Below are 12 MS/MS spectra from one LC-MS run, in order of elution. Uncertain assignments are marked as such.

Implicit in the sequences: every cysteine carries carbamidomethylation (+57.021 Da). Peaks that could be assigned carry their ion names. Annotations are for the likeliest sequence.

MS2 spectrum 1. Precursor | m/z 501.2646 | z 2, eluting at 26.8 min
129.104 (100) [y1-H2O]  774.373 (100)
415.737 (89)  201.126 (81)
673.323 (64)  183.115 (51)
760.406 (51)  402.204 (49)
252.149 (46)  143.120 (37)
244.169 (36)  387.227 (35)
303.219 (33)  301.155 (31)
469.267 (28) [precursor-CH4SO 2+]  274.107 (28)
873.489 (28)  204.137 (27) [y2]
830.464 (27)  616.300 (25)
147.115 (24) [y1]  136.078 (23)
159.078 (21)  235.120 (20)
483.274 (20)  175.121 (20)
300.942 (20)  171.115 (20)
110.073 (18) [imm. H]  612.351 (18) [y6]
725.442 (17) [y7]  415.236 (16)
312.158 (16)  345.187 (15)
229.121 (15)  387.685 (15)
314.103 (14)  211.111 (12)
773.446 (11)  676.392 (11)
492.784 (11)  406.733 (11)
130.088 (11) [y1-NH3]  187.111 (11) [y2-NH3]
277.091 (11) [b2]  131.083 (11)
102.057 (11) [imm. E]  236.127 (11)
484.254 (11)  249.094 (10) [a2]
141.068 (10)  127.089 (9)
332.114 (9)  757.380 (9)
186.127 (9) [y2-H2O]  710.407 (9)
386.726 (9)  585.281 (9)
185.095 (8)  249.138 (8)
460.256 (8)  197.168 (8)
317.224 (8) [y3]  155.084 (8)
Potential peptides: {"M(+15.99)ELSHAIGK": "90%"}
Mass error: +13.4 ppm; Protein: YlxQ-related RNA-binding protein (RAK27_05615, A0AAW9K422); Location: 71-79; Protein's organism: Carnobacterium maltaromaticum

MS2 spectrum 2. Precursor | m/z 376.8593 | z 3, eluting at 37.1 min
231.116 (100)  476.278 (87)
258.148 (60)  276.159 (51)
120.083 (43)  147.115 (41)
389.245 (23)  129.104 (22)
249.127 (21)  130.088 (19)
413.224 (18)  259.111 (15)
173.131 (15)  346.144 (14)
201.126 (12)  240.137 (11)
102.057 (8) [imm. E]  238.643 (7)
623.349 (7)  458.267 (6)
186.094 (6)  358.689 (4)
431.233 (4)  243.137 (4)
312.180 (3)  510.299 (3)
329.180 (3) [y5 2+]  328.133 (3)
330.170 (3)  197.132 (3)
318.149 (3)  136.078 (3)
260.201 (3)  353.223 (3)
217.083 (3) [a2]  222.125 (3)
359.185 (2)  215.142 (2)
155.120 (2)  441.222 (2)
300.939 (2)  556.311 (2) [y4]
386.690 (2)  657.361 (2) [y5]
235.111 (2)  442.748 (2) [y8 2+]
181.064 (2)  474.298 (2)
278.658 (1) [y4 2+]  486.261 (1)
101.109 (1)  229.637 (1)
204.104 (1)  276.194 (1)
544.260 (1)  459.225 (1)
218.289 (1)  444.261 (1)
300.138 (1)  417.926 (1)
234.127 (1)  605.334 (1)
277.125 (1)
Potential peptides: {"DEAGVTHMLR": "85%"}
Mass error: +14.8 ppm; Protein: tRNA-specific 2-thiouridylase MnmA (mnmA, A0AAW9K9J1); Location: 140-149; Protein's organism: Carnobacterium maltaromaticum

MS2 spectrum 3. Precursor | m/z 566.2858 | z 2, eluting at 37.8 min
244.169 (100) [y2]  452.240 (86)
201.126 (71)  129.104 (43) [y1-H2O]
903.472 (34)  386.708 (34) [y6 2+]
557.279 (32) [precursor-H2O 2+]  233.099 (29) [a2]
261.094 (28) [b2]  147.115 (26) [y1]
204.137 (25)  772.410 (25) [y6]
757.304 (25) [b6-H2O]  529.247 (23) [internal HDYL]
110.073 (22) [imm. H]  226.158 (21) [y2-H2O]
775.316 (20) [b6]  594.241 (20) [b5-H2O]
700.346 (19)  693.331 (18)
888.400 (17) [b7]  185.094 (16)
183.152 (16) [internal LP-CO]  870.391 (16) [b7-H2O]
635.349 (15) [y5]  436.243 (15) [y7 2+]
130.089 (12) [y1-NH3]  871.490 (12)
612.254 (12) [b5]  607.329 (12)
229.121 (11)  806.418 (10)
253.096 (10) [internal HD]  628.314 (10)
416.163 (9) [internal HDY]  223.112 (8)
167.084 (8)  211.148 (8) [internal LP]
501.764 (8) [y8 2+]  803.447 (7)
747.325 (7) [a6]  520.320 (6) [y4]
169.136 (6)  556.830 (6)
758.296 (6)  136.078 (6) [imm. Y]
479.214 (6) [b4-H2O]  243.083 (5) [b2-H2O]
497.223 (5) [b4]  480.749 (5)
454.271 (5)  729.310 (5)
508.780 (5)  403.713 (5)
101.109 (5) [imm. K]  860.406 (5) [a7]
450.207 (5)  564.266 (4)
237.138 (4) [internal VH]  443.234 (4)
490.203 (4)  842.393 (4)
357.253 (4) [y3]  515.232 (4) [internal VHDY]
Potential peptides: {"EMVHDYLPK": "99%"}
Mass error: +12.4 ppm; Protein: TIGR00282 family metallophosphoesterase (RAK27_06455, A0AAW9JUN1); Location: 16-24; Protein's organism: Carnobacterium maltaromaticum

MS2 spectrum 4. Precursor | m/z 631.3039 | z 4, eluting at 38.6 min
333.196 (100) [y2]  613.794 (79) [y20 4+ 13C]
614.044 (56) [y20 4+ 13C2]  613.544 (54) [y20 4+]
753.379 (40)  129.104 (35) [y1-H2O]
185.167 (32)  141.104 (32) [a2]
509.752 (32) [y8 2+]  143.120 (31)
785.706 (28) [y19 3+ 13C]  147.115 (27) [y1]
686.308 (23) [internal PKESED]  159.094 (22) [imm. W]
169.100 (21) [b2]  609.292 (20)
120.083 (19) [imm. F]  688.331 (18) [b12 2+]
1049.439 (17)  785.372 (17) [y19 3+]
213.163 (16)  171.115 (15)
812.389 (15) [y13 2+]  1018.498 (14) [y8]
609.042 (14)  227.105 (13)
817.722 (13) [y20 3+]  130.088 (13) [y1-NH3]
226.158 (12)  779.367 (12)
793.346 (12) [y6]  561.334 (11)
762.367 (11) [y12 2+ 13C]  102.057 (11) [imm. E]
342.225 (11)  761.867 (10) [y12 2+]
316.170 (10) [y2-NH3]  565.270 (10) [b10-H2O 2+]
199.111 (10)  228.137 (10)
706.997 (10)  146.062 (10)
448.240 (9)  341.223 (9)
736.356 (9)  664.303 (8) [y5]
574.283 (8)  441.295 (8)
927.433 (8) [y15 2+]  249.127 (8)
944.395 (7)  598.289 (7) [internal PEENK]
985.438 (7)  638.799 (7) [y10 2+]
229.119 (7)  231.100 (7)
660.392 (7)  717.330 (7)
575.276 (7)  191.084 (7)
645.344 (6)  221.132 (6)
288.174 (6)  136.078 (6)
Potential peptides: {"APEENKTETFVEEPKESEDWK": "99%"}
Mass error: +14.6 ppm; Protein: YvlB/LiaX N-terminal domain-containing protein (RAK27_08825, A0AAW9JT34); Location: 31-51; Protein's organism: Carnobacterium maltaromaticum

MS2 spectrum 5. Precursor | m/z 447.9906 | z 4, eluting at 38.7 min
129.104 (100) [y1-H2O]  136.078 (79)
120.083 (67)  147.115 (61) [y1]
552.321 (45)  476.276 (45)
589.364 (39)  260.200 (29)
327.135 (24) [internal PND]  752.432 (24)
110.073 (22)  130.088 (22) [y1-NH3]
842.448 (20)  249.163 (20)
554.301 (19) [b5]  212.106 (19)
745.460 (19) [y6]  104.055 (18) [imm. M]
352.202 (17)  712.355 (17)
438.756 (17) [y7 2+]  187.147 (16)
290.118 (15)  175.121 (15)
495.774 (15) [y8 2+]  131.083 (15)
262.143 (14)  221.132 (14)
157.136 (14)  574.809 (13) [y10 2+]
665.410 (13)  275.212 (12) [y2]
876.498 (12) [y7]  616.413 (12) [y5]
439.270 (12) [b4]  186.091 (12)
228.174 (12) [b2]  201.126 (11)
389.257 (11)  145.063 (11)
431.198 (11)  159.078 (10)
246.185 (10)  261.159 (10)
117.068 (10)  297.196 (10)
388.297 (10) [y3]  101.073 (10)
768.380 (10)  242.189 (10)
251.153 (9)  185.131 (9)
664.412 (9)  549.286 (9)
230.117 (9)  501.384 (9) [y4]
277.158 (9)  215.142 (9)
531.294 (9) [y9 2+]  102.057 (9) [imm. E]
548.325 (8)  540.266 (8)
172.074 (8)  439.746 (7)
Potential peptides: {"KVPNDSSANMEDILKK": "99%"}
Mass error: +13.7 ppm; Protein: PTS system mannose-specific EIIAB component (RAK27_14615, A0AAW9JTM5); Location: 307-322; Protein's organism: Carnobacterium maltaromaticum

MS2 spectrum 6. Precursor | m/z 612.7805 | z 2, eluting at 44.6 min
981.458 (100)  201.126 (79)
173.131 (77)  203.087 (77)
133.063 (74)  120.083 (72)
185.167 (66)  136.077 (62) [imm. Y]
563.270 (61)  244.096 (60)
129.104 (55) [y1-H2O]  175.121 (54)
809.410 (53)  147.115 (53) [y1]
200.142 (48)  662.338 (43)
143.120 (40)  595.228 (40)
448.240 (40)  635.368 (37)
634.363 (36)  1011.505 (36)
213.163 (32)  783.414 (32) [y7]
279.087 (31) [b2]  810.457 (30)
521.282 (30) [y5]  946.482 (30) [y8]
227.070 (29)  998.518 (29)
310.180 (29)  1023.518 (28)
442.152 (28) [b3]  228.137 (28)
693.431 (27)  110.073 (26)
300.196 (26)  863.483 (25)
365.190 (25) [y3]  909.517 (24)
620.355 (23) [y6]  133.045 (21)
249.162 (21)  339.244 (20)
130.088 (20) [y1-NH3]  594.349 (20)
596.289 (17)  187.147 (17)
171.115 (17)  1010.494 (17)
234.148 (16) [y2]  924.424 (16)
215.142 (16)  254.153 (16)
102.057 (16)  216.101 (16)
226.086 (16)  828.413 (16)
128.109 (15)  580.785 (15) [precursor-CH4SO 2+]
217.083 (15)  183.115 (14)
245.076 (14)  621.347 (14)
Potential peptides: {"M(+15.99)MYYVGVMSK": "50%", "MM(+15.99)YYVGVMSK": "40%"}
Protein: GyrI-like domain-containing protein (RAK27_00725, A0AAW9JRG8); Location: 71-80; Protein's organism: Carnobacterium maltaromaticum

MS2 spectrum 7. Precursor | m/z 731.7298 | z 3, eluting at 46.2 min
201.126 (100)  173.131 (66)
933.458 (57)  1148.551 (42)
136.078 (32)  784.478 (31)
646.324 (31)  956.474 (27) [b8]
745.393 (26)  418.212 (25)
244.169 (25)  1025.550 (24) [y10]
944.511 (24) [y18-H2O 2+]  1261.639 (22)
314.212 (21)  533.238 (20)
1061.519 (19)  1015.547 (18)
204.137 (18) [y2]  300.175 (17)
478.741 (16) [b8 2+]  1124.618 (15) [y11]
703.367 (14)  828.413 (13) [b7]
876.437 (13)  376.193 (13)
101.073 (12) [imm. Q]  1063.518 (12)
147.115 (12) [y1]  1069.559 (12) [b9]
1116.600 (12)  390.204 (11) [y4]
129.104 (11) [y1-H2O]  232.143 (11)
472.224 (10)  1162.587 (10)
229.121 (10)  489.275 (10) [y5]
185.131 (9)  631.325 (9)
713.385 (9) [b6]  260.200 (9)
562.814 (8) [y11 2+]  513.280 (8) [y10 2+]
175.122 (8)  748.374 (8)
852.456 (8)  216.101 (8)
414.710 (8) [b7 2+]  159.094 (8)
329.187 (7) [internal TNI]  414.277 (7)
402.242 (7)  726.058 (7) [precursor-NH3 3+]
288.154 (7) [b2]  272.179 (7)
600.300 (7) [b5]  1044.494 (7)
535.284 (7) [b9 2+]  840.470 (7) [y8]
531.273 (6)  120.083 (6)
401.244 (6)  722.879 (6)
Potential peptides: {"MRPTNIDQIVGQTHLVGEGK": "99%"}
Mass error: +13.8 ppm; Protein: Replication-associated recombination protein A (RAK27_16415, A0AAW9JXB9); Location: 9-28; Protein's organism: Carnobacterium maltaromaticum
Probably mixed in: TVLSQGMVLDGEGR (2+, m/z 731.38): 175.122 -> y1, 201.126 -> b2, 232.143 -> y2, 314.212 -> b3, 401.244 -> b4, 418.212 -> y4, 533.238 -> y5, 646.324 -> y6, 745.393 -> y7, 876.437 -> y8, 933.458 -> y9, 1061.519 -> y10, 1148.551 -> y11, 1261.639 -> y12

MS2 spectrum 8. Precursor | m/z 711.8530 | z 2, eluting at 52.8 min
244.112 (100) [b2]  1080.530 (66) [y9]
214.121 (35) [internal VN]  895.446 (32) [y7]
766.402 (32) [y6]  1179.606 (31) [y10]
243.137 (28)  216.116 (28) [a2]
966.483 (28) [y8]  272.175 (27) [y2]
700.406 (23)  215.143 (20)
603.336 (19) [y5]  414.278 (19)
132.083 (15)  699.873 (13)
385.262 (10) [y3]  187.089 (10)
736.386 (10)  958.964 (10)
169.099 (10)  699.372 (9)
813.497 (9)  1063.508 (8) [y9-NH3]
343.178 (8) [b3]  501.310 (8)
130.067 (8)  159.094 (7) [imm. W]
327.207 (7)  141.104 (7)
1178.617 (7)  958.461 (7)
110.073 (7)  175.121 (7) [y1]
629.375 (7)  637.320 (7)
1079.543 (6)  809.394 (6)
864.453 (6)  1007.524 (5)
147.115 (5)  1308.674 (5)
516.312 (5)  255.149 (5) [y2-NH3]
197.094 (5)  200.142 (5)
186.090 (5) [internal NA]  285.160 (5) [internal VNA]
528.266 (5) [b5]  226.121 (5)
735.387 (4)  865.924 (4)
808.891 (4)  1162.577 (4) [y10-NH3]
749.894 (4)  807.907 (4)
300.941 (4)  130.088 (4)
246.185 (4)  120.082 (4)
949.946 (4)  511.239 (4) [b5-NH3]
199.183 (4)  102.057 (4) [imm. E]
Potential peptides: {"GWVNAEYSMLPR": "99%"}
Mass error: +10.7 ppm; Protein: Multifunctional fusion protein (rph, A0AAW9JSX9); Location: 57-68; Protein's organism: Carnobacterium maltaromaticum
Probably mixed in: APFGGGVHTPELHSDNLEGLIAQSPGIK (4+, m/z 711.13): 147.115 -> y1, 169.099 -> b2, 414.278 -> y4, 501.310 -> y5, 700.406 -> y7, 813.497 -> y8

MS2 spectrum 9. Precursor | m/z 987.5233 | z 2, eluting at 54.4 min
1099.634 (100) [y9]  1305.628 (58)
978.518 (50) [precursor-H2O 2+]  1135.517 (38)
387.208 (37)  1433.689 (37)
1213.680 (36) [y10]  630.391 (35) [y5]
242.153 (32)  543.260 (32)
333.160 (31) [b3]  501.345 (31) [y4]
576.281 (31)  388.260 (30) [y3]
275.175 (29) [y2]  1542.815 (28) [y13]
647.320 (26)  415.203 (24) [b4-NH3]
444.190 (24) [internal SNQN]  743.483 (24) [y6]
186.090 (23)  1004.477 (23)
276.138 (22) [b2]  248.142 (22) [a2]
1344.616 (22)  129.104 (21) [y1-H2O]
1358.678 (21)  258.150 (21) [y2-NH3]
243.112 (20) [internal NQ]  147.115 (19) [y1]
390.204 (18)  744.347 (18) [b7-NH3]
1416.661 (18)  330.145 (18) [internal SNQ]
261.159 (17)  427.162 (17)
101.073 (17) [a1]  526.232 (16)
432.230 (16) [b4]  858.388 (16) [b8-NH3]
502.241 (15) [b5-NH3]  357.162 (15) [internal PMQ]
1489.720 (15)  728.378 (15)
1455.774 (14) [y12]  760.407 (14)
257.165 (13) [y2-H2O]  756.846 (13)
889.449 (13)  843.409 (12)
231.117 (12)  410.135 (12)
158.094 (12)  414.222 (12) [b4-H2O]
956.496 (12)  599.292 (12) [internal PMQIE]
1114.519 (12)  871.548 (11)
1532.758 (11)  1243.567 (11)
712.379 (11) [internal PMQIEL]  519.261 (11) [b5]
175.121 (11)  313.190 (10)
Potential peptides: {"QFGVSNQNPMQIELLQK": "99%"}
Mass error: +14.2 ppm; Protein: Aldo/keto reductase (RAK27_00515, A0AAW9JP74); Location: 143-159; Protein's organism: Carnobacterium maltaromaticum
Probably mixed in: IQATAMSDSLIDQYYVR (2+, m/z 987.50): 175.121 -> y1, 242.153 -> b2, 313.190 -> b3, 728.378 -> y5, 843.409 -> y6, 956.496 -> y7, 1358.678 -> y11, 1489.720 -> y12

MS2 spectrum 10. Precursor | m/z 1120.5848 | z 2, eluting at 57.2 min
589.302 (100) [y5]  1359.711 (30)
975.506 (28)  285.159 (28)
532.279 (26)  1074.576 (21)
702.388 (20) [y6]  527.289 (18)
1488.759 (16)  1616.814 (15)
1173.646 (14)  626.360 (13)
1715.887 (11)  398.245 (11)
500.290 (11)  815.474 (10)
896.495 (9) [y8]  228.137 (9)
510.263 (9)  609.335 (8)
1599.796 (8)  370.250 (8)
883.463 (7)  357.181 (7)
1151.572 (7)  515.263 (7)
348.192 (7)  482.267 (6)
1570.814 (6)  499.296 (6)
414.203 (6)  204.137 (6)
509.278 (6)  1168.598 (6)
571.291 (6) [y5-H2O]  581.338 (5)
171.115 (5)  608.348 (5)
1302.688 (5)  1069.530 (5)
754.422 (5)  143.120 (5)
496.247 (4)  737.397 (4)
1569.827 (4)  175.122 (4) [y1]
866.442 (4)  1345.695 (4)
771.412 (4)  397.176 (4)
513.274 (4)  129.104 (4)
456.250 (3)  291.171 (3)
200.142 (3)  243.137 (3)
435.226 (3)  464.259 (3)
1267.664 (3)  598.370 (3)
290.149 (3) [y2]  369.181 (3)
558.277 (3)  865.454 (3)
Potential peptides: {"MEGVHNLTSLYVPPLALDDR": "90%"}
Mass error: +10.9 ppm; Protein: MazG nucleotide pyrophosphohydrolase domain-containing protein (RAK27_04195, A0AAW9JN55); Location: 208-227; Protein's organism: Carnobacterium maltaromaticum

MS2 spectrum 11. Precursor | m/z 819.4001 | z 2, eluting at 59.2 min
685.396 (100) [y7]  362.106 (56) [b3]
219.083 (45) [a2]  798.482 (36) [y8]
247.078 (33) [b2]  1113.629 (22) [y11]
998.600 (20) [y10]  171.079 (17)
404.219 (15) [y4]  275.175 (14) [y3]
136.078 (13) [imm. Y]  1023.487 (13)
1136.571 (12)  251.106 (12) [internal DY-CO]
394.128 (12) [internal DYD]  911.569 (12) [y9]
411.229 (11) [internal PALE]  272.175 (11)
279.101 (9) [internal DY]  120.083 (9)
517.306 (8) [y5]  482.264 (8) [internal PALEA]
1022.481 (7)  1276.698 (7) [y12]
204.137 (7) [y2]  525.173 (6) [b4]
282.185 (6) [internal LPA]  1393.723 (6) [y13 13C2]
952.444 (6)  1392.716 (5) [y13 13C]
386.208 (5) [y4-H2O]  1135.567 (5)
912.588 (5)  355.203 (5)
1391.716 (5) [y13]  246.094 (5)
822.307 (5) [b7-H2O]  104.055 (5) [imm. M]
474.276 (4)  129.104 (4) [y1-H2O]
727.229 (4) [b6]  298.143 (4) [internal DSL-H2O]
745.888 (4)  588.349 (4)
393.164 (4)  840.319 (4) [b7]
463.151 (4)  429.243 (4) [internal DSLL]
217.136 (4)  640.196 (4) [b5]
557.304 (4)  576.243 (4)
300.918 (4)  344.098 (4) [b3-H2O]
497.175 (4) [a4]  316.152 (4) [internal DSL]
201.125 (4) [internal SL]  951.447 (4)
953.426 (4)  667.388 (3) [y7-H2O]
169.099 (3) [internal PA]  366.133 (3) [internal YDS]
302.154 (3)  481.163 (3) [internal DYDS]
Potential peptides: {"DMDYDSLLPALEAGK": "99%"}
Mass error: +12.3 ppm; Protein: ABC transporter substrate-binding protein/permease (RAK27_05970, A0AAW9K7D5); Location: 88-102; Protein's organism: Carnobacterium maltaromaticum

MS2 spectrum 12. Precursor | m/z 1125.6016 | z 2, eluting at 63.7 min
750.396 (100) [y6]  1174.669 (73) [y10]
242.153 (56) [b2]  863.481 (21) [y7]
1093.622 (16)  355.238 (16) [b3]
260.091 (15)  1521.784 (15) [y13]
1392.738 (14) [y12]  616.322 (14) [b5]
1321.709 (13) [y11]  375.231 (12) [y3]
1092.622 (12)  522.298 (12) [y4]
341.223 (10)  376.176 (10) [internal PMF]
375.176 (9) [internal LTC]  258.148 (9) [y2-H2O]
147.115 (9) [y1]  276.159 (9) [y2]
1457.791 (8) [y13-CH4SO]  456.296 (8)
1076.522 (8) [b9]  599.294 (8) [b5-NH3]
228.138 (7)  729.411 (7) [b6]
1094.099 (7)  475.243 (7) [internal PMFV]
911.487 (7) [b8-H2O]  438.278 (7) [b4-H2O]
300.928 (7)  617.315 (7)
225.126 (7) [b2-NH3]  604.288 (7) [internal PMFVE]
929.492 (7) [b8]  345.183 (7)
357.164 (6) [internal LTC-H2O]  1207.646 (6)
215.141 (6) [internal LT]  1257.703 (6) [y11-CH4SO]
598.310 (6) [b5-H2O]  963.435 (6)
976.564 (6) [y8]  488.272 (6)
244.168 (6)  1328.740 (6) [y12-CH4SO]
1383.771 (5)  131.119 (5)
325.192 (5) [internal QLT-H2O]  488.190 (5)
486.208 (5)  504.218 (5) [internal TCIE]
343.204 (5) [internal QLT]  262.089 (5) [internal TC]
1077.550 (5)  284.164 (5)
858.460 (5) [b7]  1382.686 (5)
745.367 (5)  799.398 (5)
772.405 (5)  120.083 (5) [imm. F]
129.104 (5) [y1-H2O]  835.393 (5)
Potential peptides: {"IQLTCIEAM(+15.99)PTLLPMFVEK": "99%"}
Mass error: +16.7 ppm; Protein: NAD(P)/FAD-dependent oxidoreductase (RAK27_00695, A0AAW9K4A7); Location: 190-208; Protein's organism: Carnobacterium maltaromaticum

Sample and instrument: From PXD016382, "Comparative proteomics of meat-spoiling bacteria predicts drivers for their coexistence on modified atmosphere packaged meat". Conditions of this sample: material: bacterial cells; medium: meat simulation medium; time: exponential growth phase. Cleaved with trypsin. Setup: Q Exactive HF-X, HCD.